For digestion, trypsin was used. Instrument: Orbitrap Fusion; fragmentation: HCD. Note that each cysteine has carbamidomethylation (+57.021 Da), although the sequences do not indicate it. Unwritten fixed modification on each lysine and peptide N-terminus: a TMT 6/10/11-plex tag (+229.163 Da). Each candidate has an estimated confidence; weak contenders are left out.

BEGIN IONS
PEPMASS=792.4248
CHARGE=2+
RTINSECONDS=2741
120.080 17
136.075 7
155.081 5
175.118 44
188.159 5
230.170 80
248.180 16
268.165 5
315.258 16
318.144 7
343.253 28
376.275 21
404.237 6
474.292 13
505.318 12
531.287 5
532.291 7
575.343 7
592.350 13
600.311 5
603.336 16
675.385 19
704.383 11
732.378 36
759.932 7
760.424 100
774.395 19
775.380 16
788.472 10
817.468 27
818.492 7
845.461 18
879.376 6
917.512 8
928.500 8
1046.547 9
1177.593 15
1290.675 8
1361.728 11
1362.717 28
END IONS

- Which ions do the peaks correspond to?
  376.275 -> y1+, 505.318 -> y2+, 592.350 -> y3+, 343.253 -> b1+, 474.292 -> b2+, 603.336 -> b3+, 732.378 -> b4+, 845.461 -> b5+, 675.385 -> y4-CH4SO+, 788.472 -> y5-CH4SO+, 917.512 -> y6-CH4SO+, 1046.547 -> y7-CH4SO+, 1177.593 -> y8-CH4SO+, 928.500 -> b6-CH4SO+, 315.258 -> a1+, 575.343 -> a3+, 704.383 -> a4+, 817.468 -> a5+, 760.424 -> prec-CH4SO++, 230.170 -> intact tag

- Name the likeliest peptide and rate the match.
  LMEEIM(ox)SEK
Reliability: confident, 99%
Lower-ranked matches: none